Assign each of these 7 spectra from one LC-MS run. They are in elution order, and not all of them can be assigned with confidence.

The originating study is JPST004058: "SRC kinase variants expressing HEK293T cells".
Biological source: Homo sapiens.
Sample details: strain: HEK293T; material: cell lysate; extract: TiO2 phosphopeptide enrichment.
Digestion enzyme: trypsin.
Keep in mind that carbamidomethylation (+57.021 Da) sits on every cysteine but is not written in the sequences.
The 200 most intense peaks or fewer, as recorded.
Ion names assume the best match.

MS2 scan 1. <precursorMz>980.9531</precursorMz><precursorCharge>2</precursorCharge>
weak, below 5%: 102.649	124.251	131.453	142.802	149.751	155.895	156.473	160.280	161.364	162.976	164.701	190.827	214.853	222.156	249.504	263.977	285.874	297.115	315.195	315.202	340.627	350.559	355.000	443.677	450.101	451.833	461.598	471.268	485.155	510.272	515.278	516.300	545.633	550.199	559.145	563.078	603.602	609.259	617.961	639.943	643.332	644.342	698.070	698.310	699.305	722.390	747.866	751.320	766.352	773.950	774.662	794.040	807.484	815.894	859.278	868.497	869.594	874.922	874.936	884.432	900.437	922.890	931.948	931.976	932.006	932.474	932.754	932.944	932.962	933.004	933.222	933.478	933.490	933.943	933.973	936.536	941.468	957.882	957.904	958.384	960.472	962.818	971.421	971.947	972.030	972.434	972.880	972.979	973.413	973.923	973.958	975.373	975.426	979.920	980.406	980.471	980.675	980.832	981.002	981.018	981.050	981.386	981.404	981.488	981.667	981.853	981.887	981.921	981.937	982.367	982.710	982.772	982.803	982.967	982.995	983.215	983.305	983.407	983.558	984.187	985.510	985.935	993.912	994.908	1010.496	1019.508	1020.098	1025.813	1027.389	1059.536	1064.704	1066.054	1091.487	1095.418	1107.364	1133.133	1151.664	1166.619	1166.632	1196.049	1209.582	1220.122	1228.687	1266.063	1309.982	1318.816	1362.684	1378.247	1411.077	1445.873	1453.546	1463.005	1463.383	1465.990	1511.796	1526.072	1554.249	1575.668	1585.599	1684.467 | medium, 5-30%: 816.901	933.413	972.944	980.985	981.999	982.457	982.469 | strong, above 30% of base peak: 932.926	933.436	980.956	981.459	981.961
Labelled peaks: y3 = 315.202, y5 = 515.278, y6 = 643.332, y8 = 868.497, y14(2+) = 766.352, y15(2+) = 815.894, b14 = 1575.668, y13-98 = 1362.684, y17-98(2+) = 874.936, b7-98 = 698.310, p-98(2+) = 931.976, p-18(2+) = 971.947, p-17(2+) = 972.434, p(2+) = 980.956, p-98(2+) 13C = 932.474
Likeliest peptide: NTDVAQS(+79.97)PEAPKQEAPAK
Confidence in the match: 99%
Modifications: phosphorylation on S7 | Monoisotopic mass: 1959.8939 Da | Precursor mass error: -1.1 ppm | Taxon: Homo sapiens | Neutral mass: 1959.892 Da | Residues whose order the peaks leave open: N1-D3, A5-A10, P11-K12, P16-K18

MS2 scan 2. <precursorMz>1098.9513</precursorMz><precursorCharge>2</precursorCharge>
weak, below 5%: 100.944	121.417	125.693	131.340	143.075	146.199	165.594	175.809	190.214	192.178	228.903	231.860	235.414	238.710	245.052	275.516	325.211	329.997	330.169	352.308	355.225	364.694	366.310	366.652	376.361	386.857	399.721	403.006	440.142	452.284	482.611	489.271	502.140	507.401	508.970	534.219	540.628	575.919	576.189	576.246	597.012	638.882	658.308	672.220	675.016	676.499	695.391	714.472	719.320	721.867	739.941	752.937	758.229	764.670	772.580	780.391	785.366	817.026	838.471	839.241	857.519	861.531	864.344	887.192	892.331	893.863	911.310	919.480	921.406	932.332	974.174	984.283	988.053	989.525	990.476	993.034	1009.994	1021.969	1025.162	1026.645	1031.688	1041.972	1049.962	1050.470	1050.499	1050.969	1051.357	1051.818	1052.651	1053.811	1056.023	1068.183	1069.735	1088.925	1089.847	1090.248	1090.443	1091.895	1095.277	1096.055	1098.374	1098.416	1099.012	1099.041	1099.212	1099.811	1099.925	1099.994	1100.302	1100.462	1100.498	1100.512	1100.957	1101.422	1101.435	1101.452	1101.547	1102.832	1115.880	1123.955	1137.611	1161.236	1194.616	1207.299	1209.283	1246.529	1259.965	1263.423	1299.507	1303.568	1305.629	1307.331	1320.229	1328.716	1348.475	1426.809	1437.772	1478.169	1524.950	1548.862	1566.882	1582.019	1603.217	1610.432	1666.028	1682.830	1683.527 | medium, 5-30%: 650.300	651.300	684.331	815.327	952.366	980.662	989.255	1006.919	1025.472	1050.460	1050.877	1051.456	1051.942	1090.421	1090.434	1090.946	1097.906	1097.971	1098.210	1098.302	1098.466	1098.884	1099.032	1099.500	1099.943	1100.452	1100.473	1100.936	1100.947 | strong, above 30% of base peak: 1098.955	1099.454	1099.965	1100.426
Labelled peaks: y6 = 785.366, y7 = 952.366, b5 = 534.219, b8 = 864.344, p-98(2+) = 1049.962, p-17(2+) = 1090.434, p(2+) = 1098.955, p-98(2+) 13C = 1050.460, p-98(2+) 13C = 1050.470, p-98(2+) 13C2 = 1050.969
Likeliest peptide: ADEFADQSPGNLS(+79.97)SSS(+79.97)LRR
Confidence in the match: 25%
Other contenders: ADEFADQSPGNLS(+79.97)SS(+79.97)SLRR - 10%; ADEFADQSPGNLSSS(+79.97)S(+79.97)LRR - 10%; ADEFADQSPGNLS(+79.97)S(+79.97)SSLRR - 10%
Neutral mass: 2195.888 Da

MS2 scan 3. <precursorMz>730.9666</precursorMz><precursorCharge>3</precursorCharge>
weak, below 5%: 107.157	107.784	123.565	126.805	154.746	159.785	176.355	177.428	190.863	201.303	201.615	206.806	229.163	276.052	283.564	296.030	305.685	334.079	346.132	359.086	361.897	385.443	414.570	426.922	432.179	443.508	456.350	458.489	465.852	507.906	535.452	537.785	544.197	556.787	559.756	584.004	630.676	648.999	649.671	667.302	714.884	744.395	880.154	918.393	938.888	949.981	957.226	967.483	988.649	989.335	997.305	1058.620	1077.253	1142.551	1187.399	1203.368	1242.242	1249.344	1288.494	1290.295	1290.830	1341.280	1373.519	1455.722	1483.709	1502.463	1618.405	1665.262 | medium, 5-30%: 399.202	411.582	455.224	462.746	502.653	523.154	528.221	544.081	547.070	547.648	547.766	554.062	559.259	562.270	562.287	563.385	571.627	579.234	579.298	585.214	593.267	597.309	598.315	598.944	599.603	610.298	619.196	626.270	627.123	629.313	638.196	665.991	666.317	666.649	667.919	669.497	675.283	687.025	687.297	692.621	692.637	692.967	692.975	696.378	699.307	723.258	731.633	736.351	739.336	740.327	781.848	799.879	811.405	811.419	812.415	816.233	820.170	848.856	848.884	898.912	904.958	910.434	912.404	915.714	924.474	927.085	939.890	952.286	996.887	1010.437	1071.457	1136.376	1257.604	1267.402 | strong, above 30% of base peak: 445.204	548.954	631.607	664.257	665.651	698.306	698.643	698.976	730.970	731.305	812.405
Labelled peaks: y6 = 597.309, y7 = 696.378, y8 = 811.405, y9(2+) = 462.746, y14(2+) = 736.351, b10 = 1136.376, b11 = 1267.402, b5-98 = 455.224, p-98(3+) = 698.306, p(3+) = 730.970, y6 13C = 598.315, p-98(3+) 13C = 698.643, p-98(3+) 13C2 = 698.976, p-98(3+) 13C3 = 699.307, p(3+) 13C = 731.305, p(3+) 13C2 = 731.633, y8 13C = 812.415
Likeliest peptide: S(+79.97)LSQGS(+79.97)TNSNMLDVQGGAHK
Confidence in the match: 60%
Other contenders: S(+79.97)LS(+79.97)QGSTNSNMLDVQGGAHK - 15%; SLS(+79.97)QGS(+79.97)TNSNMLDVQGGAHK - 10%
Taxon: Homo sapiens | Neutral mass: 2189.878 Da

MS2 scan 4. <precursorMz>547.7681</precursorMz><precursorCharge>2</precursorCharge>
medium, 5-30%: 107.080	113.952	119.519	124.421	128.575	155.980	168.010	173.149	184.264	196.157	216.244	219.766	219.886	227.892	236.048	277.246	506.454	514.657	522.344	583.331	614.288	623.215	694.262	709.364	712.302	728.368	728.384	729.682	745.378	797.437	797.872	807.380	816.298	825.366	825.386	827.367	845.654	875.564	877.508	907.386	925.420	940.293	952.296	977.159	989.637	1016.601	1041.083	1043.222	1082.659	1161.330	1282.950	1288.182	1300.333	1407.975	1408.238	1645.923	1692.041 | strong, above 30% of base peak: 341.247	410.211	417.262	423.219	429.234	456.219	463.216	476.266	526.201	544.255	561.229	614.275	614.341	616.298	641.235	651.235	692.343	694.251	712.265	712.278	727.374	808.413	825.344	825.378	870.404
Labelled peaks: y4 = 526.201, y5 = 641.235, y6 = 712.265, y7 = 825.344, y5-18 = 623.215, y6-98 = 614.288, y6-18 = 694.251, y7-98 = 727.374, y8-17 = 907.386, y7-98 13C = 728.384
Likeliest peptide: GLVLADSS(+79.97)PR
Confidence in the match: 70%
Other contenders: GLVLADS(+79.97)SPR - 20%
Taxon: Homo sapiens | Neutral mass: 1093.522 Da

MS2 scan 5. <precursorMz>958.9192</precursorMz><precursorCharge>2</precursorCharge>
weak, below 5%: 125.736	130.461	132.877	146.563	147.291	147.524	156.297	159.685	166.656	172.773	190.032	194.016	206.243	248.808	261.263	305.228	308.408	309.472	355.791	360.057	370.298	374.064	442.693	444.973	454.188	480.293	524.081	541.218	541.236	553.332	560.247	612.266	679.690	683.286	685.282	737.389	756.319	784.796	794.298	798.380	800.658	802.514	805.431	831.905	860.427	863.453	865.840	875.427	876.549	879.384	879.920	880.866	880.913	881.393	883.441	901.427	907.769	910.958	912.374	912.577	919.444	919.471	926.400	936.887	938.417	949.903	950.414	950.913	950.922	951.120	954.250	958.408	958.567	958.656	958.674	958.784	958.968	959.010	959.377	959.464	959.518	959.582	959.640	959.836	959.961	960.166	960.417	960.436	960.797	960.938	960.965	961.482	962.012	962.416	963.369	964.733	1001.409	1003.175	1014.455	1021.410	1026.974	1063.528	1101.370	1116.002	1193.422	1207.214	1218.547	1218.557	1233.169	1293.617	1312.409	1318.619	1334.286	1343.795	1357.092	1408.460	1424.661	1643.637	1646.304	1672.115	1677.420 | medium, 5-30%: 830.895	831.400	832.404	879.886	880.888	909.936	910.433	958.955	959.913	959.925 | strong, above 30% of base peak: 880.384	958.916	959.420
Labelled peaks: y7 = 737.389, y12 = 1218.547, y18(2+) = 879.886, b7 = 612.266, b9 = 756.319, y18-98(2+) = 830.895, p-98(2+) = 909.936, p(2+) = 958.916, y18-98(2+) 13C = 831.400, y18-98(2+) 13C2 = 831.905, y18-98(2+) 13C3 = 832.404, y18(2+) 13C = 880.384, y18(2+) 13C2 = 880.888, y18(2+) 13C3 = 881.393, p-98(2+) 13C = 910.433
Likeliest peptide: GTPGPDSSGSLGS(+79.97)GEFTGVK
Confidence in the match: 45%
Other contenders: GTPGPDSSGS(+79.97)LGSGEFTGVK - 35%; GTPGPDSSGSLGSGEFT(+79.97)GVK - 5%
Taxon: Homo sapiens | Neutral mass: 1915.824 Da

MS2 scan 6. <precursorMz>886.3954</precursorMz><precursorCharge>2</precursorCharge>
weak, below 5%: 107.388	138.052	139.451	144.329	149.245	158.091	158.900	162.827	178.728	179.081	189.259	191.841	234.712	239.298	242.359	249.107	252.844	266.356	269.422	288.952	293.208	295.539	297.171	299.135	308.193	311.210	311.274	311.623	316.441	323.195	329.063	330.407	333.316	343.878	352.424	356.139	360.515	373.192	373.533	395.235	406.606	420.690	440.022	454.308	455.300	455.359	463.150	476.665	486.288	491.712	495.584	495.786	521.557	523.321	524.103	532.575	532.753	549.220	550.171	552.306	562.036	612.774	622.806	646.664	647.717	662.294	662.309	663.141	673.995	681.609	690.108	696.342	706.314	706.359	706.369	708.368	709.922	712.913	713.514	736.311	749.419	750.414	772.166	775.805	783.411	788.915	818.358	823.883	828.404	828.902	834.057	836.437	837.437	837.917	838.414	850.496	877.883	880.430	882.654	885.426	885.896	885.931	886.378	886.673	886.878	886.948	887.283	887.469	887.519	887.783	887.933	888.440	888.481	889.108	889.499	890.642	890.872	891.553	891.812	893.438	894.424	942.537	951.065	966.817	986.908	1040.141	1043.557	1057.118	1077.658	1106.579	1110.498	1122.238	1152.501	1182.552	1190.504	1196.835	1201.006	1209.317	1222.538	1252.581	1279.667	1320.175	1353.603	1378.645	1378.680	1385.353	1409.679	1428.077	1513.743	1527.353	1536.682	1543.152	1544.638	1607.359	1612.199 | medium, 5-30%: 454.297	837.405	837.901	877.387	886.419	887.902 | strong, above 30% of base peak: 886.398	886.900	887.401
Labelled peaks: y4 = 454.297, y10 = 1110.498, y14 = 1544.638, b5 = 549.220, b6 = 662.309, y5-98 = 523.321, y13-98 = 1279.667, b3-98 = 297.171, p-98(2+) = 837.405, p-18(2+) = 877.387, p(2+) = 886.398, p-98(2+) 13C = 837.901, p-18(2+) 13C = 877.883
Likeliest peptide: RAS(+79.97)PGLSMPSSS(+79.97)PPIK
Confidence in the match: 65%
Other contenders: RAS(+79.97)PGLS(+79.97)MPSSSPPIK - 10%; RAS(+79.97)PGLSMPSS(+79.97)SPPIK - 5%
Taxon: Homo sapiens | Neutral mass: 1770.776 Da

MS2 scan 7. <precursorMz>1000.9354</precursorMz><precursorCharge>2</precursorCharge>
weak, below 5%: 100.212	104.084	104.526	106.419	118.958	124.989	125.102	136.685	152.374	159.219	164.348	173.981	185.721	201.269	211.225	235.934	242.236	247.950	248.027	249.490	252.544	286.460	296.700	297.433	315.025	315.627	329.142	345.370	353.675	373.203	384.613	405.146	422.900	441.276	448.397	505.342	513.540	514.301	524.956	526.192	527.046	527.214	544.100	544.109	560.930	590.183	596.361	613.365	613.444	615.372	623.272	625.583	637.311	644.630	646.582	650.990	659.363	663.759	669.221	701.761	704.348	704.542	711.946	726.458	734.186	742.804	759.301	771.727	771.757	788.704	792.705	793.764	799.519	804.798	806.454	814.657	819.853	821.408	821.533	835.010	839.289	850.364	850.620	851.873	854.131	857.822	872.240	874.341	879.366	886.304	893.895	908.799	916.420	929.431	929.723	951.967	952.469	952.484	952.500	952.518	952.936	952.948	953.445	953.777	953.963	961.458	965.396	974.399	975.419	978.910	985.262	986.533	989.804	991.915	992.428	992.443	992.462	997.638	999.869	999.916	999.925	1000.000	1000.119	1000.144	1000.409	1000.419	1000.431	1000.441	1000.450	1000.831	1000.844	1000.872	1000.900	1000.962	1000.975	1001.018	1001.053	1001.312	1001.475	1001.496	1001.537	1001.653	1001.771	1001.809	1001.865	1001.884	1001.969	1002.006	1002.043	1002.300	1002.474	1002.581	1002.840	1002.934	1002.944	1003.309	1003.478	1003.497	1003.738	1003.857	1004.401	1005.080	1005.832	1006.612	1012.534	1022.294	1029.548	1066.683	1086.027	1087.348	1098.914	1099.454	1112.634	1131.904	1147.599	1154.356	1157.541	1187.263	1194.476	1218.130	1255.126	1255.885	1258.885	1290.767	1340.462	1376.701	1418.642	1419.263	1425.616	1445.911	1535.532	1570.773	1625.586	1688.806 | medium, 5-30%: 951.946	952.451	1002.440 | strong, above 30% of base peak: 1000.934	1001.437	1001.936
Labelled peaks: y5 = 613.365, y6 = 726.458, y9 = 1029.548, b9 = 1087.348, y9-17 = 1012.534, y15-17 = 1688.806, b7-98 = 759.301, b8-98 = 874.341, p-98(2+) = 951.946, p-18(2+) = 991.915, p(2+) = 1000.934, p-98(2+) 13C = 952.451
Likeliest peptide: S(+79.97)QSSHSYDDSTLPLIDR
Confidence in the match: 50%
Other contenders: SQSSHS(+79.97)YDDSTLPLIDR - 30%
Taxon: Homo sapiens | Neutral mass: 1999.856 Da